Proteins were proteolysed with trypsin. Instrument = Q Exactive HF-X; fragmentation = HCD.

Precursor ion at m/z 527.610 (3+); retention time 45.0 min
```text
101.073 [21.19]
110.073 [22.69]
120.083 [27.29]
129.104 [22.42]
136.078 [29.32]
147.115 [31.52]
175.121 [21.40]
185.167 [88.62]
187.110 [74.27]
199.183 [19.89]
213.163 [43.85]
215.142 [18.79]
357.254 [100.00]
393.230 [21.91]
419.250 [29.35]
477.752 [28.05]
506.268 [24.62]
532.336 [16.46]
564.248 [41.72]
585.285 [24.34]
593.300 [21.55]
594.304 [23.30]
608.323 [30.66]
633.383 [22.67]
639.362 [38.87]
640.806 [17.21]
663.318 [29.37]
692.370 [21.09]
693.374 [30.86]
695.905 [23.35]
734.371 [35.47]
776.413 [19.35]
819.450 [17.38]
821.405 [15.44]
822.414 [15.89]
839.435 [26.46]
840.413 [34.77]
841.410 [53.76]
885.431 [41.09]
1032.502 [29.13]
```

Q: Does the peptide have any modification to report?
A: None.

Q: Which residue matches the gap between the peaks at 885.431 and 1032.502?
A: Delta = 147.071; match: phenylalanine (F) (residue mass 147.068).

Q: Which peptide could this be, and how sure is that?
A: LGIQHFGGYSQFAR, 99%

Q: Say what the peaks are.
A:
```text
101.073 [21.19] [imm Q]
110.073 [22.69] [imm H]
120.083 [27.29] [imm F]
129.104 [22.42] [?]
136.078 [29.32] [imm Y]
147.115 [31.52] [?]
175.121 [21.40] [y1]
185.167 [88.62] [?]
187.110 [74.27] [?]
199.183 [19.89] [?]
213.163 [43.85] [?]
215.142 [18.79] [?]
357.254 [100.00] [?]
393.230 [21.91] [y3]
419.250 [29.35] [?]
477.752 [28.05] [?]
506.268 [24.62] [?]
532.336 [16.46] [?]
564.248 [41.72] [?]
585.285 [24.34] [y10²⁺]
593.300 [21.55] [?]
594.304 [23.30] [?]
608.323 [30.66] [y5]
633.383 [22.67] [?]
639.362 [38.87] [?]
640.806 [17.21] [y11-NH3²⁺]
663.318 [29.37] [?]
692.370 [21.09] [?]
693.374 [30.86] [?]
695.905 [23.35] [?]
734.371 [35.47] [y13²⁺]
776.413 [19.35] [?]
819.450 [17.38] [?]
821.405 [15.44] [?]
822.414 [15.89] [?]
839.435 [26.46] [?]
840.413 [34.77] [?]
841.410 [53.76] [?]
885.431 [41.09] [y8]
1032.502 [29.13] [y9]
```

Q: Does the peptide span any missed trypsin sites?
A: It has none.

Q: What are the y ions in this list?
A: y1, y3, y5, y8, y9, y10 and y13.

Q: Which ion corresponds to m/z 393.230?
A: It is y3 at m/z 393.230: the last 3 residues (FAR), charge 1+.

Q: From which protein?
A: Oxidoreductase (RAK27_09915, A0AAW9K2N1, Carnobacterium maltaromaticum), residues 94 to 107.